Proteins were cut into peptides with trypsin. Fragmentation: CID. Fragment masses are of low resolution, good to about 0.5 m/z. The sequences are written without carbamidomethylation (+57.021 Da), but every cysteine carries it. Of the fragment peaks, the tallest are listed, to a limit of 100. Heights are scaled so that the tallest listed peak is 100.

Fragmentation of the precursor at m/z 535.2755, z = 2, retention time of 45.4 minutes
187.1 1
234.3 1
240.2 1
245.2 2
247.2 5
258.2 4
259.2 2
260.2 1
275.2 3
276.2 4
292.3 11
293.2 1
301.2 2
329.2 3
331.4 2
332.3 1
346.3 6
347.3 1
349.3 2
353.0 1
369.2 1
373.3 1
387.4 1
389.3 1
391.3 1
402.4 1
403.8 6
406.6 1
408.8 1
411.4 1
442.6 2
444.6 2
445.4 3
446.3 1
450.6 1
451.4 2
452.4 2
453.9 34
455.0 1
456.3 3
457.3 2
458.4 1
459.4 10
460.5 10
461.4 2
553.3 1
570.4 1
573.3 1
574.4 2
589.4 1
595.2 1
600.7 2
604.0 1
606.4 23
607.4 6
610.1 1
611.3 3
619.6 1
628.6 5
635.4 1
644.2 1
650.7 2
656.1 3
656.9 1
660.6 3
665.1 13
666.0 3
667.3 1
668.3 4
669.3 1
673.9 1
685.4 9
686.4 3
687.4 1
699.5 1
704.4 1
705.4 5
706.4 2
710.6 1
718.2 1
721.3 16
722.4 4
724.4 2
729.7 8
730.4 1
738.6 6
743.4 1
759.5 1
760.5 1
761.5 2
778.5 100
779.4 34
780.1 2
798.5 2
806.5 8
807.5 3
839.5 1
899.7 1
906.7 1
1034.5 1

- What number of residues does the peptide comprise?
  The peptide is 9 residues long.

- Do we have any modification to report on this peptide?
  Modifications to report: none.

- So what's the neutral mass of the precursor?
  Using (m/z − 1.00728) × 2, the mass is 1068.536 Da.

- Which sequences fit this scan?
  YKGDFINGR
Reliability: 99%

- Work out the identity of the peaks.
  275.2 = b2-NH3, 292.3 = b2, 329.2 = y3-NH3, 346.3 = y3, 349.3 = b3, 453.9 = y8++, 459.4 = y4, 606.4 = y5, 607.4 = y5 13C, 611.3 = b5, 721.3 = y6, 722.4 = y6 13C, 778.5 = y7, 779.4 = y7 13C

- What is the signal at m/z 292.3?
  m/z 292.3: b2, the first 2 residues (YK), charge 1+.